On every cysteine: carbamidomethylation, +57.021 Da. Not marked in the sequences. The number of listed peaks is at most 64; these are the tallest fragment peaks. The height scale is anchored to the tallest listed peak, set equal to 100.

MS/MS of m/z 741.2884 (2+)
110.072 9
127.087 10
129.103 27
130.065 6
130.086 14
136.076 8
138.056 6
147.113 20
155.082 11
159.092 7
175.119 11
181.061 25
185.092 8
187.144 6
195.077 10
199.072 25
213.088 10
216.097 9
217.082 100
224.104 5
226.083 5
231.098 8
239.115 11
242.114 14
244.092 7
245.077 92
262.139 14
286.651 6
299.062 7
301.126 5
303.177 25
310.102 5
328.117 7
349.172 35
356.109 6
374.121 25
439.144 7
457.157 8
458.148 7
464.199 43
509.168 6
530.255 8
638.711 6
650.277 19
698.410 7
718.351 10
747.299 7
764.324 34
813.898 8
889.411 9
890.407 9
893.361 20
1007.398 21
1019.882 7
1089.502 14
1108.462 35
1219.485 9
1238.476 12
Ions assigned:
| m/z | ion |
|---|---|
| 147.113 | y1 |
| 262.139 | y2 |
| 349.172 | y3 |
| 464.199 | y4 |
| 650.277 | y5 |
| 764.324 | y6 |
| 893.361 | y7 |
| 1007.398 | y8 |
| 1108.462 | y9 |
| 245.077 | b2 |
| 374.121 | b3 |
| 129.103 | y1-H2O |
| 130.086 | y1-NH3 |
| 747.299 | y6-NH3 |
| 1219.485 | y10-H2O |
| 356.109 | b3-H2O |
| 457.157 | b4-H2O |
| 217.082 | a2 |
| 213.088 | ET-H2O internal |
| 216.097 | TN internal |
| 226.083 | NE-H2O internal |
| 231.098 | ET internal |
| 244.092 | NE internal |
| 159.092 | W immonium |
Peptide call: DEETNENWDSDK (0.99)
Modifications: none | Calculated monoisotopic mass: 1480.5590 Da | Backbone bonds with an ion: 10 of 11 | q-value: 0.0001 | Neutral mass: 1480.562 Da | Residues the ladder does not order: D1-E2

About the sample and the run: Cleaved with trypsin. Note that fragmentation was by HCD.